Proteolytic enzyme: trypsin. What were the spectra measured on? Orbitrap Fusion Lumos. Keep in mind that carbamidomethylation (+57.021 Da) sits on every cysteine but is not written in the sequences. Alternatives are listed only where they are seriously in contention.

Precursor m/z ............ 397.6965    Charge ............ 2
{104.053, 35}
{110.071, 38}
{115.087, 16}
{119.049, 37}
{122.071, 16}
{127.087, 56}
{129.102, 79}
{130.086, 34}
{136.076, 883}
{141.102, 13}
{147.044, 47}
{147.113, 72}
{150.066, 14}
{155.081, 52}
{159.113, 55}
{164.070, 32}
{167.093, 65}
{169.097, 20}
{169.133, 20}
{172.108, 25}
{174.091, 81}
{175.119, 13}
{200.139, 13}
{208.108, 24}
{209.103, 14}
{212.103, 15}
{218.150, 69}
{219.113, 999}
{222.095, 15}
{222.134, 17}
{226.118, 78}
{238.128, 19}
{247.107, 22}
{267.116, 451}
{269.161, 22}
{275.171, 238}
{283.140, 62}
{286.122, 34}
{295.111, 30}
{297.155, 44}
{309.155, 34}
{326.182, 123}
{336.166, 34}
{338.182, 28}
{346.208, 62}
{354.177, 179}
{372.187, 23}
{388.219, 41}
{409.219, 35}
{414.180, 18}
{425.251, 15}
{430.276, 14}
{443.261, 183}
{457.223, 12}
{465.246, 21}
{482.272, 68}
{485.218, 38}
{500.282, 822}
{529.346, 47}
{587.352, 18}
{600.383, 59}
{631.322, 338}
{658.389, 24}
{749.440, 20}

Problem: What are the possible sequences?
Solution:
1. YMGPAGAK: 0.99

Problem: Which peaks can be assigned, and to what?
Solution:
| m/z | ion |
|---|---|
| 104.053 | imm. M |
| 127.087 | int. GP-CO |
| 129.102 | y1-H2O |
| 130.086 | y1-NH3 |
| 136.076 | imm. Y |
| 141.102 | int. PA-CO |
| 147.113 | y1 |
| 155.081 | int. GP |
| 169.097 | int. PA |
| 200.139 | y2-H2O |
| 218.150 | y2 |
| 222.134 | y5²⁺ |
| 226.118 | int. GPA |
| 267.116 | a2 |
| 275.171 | y3 |
| 283.140 | int. GPAG |
| 286.122 | int. MGP |
| 295.111 | b2 |
| 297.155 | int. PAGA |
| 346.208 | y4 |
| 443.261 | y5 |
| 500.282 | y6 |
| 631.322 | y7 |